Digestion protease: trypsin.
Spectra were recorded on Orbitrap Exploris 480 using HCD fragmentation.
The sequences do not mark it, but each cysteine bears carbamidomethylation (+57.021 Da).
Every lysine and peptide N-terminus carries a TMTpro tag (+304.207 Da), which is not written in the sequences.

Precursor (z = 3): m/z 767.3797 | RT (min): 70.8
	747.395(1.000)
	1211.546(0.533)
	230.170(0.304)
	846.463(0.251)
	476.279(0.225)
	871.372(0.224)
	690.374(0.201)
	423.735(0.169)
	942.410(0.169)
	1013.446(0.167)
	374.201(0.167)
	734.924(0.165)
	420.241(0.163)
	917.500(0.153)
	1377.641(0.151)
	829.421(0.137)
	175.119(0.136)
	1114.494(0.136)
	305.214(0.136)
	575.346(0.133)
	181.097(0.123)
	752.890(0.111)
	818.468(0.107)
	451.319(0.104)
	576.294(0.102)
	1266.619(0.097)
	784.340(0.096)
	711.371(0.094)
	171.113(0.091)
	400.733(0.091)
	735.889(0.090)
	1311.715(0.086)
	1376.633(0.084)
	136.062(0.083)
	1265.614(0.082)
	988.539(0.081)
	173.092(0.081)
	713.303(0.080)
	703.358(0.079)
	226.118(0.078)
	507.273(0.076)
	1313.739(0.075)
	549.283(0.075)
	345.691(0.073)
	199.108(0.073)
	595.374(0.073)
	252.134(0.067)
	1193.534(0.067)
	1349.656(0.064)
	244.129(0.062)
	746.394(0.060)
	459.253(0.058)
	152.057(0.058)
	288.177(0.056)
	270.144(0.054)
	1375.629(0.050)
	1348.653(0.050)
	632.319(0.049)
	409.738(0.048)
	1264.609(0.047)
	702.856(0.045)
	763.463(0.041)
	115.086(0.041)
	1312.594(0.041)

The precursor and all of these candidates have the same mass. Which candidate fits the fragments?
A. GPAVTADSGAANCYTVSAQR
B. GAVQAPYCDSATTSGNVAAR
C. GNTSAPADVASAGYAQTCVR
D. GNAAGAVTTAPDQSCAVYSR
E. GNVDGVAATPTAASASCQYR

Select E (GNVDGVAATPTAASASCQYR).

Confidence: 99%
Peak identities: [(747.40, "b5"), (1211.55, "y11"), (846.46, "b6"), (476.28, "b2"), (871.37, "y7"), (690.37, "b4"), (942.41, "y8"), (1013.45, "y9"), (917.50, "b7"), (175.12, "y1"), (1114.49, "y10"), (305.21, "cleaved tag"), (575.35, "b3"), (181.10, "int(TP-H2O)"), (818.47, "a6"), (784.34, "y6"), (171.11, "int(VA)"), (988.54, "b8"), (173.09, "int(AT)"), (713.30, "y5"), (226.12, "int(AAT-H2O)"), (199.11, "int(TP)"), (252.13, "int(ATP-H2O)"), (1193.53, "y11-H2O"), (244.13, "int(AAT)"), (459.25, "b2-NH3"), (270.14, "int(ATP)"), (1312.59, "y12")]